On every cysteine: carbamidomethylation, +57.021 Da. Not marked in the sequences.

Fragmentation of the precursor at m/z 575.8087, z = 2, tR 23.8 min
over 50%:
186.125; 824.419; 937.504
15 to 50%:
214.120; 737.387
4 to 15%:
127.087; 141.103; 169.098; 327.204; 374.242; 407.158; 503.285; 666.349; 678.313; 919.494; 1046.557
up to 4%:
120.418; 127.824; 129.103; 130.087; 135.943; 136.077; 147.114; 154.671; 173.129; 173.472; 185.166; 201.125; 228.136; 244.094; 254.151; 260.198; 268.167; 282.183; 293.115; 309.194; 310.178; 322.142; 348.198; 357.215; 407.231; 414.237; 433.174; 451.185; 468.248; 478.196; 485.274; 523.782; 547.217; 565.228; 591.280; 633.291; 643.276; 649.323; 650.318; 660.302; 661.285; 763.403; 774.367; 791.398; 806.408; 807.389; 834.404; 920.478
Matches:
1. NVLSAYENLK 0.99
PTMs: none
Molecular formula: C51H83N13O17
Precursor mass error: -0.1 ppm
Share of listed intensity explained: 83%
Bonds covered: 8 of 9
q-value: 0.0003
Order not fixed by the main ion series: N1-V2
Assignments: 147.114 y1, 260.198 y2, 374.242 y3, 503.285 y4, 666.349 y5, 737.387 y6, 824.419 y7, 937.504 y8, 214.120 b2, 327.204 b3, 414.237 b4, 485.274 b5, 129.103 y1-H2O, 130.087 y1-NH3, 357.215 y3-NH3, 649.323 y5-NH3, 806.408 y7-H2O, 807.389 y7-NH3, 919.494 y8-H2O, 920.478 y8-NH3, 309.194 b3-H2O, 310.178 b3-NH3, 468.248 b5-NH3, 186.125 a2, 173.129 int. LS-CO, 201.125 int. LS, 228.136 int. NL, 244.094 int. EN, 293.115 int. YE, 322.142 int. SAY, 407.158 int. YEN, 451.185 int. SAYE, 478.196 int. AYEN, 136.077 imm(Y)

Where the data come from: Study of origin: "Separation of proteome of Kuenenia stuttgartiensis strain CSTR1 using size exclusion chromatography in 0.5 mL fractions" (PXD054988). The sample comes from Candidatus Kuenenia stuttgartensis. Experimental condition: run type: fraction series; strain: CSTR1; material: cell extract; extract: size exclusion fraction F3 (0.5 mL); fraction: F3. The enzyme used for digestion was trypsin. Instrument and fragmentation method: Orbitrap Fusion, HCD.